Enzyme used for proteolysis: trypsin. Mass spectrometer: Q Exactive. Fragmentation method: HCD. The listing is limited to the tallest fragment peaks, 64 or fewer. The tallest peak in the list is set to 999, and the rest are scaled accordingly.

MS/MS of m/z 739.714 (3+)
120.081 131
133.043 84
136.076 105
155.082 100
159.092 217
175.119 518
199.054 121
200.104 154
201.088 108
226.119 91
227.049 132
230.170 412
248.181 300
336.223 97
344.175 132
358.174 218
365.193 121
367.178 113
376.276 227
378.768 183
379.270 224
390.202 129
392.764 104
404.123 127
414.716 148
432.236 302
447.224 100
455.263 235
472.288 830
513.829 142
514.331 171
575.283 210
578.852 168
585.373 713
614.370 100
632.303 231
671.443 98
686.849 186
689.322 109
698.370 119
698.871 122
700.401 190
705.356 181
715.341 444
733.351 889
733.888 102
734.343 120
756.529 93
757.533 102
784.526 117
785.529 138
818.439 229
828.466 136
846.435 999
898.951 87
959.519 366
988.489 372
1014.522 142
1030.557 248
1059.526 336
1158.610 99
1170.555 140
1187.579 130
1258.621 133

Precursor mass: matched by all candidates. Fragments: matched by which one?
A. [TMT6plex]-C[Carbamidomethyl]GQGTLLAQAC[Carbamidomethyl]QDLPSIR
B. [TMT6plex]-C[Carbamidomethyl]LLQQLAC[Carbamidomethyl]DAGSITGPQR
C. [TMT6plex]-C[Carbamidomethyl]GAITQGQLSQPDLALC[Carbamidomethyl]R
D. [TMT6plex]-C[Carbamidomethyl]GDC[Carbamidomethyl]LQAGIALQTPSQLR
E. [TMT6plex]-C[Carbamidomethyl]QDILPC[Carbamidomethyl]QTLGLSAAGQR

A
b and y ions matched in the spectrum: 18 for A, 2 for B, 5 for C, 3 for D and 2 for E.

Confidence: 0.99
Peak labels:
mz,ion
133.043,imm. C(cam)
175.119,y1
200.104,int(AQ)
230.170,cleaved tag
390.202,b1
404.123,int(C[Carbamidomethyl]QD)
447.224,b2
455.263,y4-NH3
472.288,y4
575.283,b3
585.373,y5
632.303,b4
700.401,y6
705.356,a5
715.341,b5-H2O
733.351,b5
733.888,y13-H2O++
818.439,a6
828.466,y7
846.435,b6
959.519,b7
988.489,y8
1030.557,b8
1059.526,y9
1158.610,b9
1170.555,y10-NH3
1187.579,y10
1258.621,y11